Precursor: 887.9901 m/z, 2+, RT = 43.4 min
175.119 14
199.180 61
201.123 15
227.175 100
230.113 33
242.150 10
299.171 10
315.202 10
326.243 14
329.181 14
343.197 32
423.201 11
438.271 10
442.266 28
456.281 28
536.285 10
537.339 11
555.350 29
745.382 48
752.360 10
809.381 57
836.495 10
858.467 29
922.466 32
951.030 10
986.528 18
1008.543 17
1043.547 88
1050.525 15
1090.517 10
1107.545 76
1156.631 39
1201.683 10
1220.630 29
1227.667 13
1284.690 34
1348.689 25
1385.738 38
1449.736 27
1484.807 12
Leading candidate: ILVTGALGQIGSELTM[+15.9949]R
Confidence: 99%
Molecular formula: C76H135N21O25S; Cleavages seen: 12 of 16; Protein's organism: Tepidimicrobium xylanilyticum; Order not shown by the fragments: G5-A6, S12-E13, T15-M16
Explained peaks: 175.119 [y1] | 199.180 [a2] | 201.123 [internal-VT] | 227.175 [b2] | 230.113 [internal-TGA] | 242.150 [internal-QI] | 299.171 [internal-LGQ] | 326.243 [b3] | 329.181 [internal-VTGA] | 343.197 [internal-TGAL] | 423.201 [y3] | 536.285 [y4] | 537.339 [b6-H2O] | 555.350 [b6] | 745.382 [y7-CH4SO] | 752.360 [y6] | 809.381 [y7] | 836.495 [b9-NH3] | 858.467 [y8-CH4SO] | 922.466 [y8] | 986.528 [y9-CH4SO] | 1043.547 [y10-CH4SO] | 1050.525 [y9] | 1090.517 [y10-NH3] | 1107.545 [y10] | 1156.631 [y11-CH4SO] | 1220.630 [y11] | 1227.667 [y12-CH4SO] | 1284.690 [y13-CH4SO] | 1348.689 [y13] | 1385.738 [y14-CH4SO] | 1449.736 [y14] | 1484.807 [y15-CH4SO]

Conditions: Recorded for this sample: organism: SEM1b microbial consortium (Ruminiclostridium thermocellum, Coprothermobacter proteolyticus, Methanothermobacter thermautotrophicus and others); material: cells from culture; medium: spruce cellulose medium; time: 13 h. Cleavage enzyme: trypsin. The fragmentation method was HCD, and the measurements were made on Q Exactive.